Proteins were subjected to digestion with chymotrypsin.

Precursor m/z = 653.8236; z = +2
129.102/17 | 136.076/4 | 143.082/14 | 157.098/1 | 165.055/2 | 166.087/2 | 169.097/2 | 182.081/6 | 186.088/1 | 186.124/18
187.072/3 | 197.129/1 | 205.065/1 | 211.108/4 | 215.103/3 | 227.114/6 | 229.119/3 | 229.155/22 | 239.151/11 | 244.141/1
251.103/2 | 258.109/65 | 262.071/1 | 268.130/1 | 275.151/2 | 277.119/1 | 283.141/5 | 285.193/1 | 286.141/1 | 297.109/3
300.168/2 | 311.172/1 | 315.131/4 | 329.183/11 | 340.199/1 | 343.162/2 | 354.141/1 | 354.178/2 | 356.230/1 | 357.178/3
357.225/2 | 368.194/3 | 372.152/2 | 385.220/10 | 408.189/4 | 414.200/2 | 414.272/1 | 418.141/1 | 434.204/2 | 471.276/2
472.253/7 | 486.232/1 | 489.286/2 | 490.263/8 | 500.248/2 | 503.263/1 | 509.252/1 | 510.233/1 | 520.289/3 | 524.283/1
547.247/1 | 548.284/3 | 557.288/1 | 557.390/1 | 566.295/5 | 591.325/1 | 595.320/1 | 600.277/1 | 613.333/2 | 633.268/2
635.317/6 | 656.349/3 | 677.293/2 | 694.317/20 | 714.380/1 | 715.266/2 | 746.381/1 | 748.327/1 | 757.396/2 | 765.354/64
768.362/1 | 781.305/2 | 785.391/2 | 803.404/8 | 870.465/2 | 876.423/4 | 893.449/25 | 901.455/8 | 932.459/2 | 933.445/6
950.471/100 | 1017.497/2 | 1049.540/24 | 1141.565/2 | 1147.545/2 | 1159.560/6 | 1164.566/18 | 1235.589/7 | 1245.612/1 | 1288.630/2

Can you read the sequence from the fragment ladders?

Taking the precursor at m/z 653.8236 with its charge of 2+, we get a neutral mass of 1305.633 Da.

y series, reading in from the C-terminus, initial value water plus a proton (19.018):
y1 166.087: +147.069 = F
y 694.317: +528.230 = a gap, left open
y 765.354: +71.037 = A
y 893.449: +128.095 = K
y 950.471: +57.022 = G
y 1049.540: +99.069 = V
y 1164.566: +115.026 = D
Remainder from the last y ion to MH+: 142.07 = perhaps A + A

b ladder, read from the N-terminal end, beginning with a proton (1.007):
b2 143.082: +142.075 = perhaps A + A
b3 258.109: +115.027 = D
b4 357.178: +99.069 = V
b5 414.200: +57.022 = G
b7 613.333: +199.133 = tentatively A + K, order unknown
b 1141.565: +528.232 = a gap, left open
What remains between the final b ion and the whole peptide (MH+, less water)? 147.06 = F

Reading, N- to C-terminus: (142.075 Da)DVGKA(528.232 Da)F (unresolved stretches are given as masses).

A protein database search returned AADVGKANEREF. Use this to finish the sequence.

AA weighs 142.074, for the gap of 142.075.
NERE weighs 528.229, for the gap of 528.232.
Total: 1305.631 Da calculated, 1305.633 Da from the precursor.

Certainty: almost certain
Interpreted peaks:
166.087 → y1
694.317 → y5
765.354 → y6
893.449 → y7
950.471 → y8
1049.540 → y9
1164.566 → y10
143.082 → b2
258.109 → b3
357.178 → b4
414.200 → b5
613.333 → b7
1141.565 → b11
277.119 → y2-H2O
434.204 → y3-NH3
677.293 → y5-NH3
748.327 → y6-NH3
876.423 → y7-NH3
932.459 → y8-H2O
933.445 → y8-NH3
1147.545 → y10-NH3
524.283 → b6-H2O
595.320 → b7-H2O
329.183 → a4
129.102 → int VG-CO
157.098 → int VG
186.088 → int AN
186.124 → int GK
187.072 → int AD
215.103 → int DV
285.193 → int VGK
286.141 → int ADV
315.131 → int ANE
343.162 → int ADVG
356.230 → int VGKA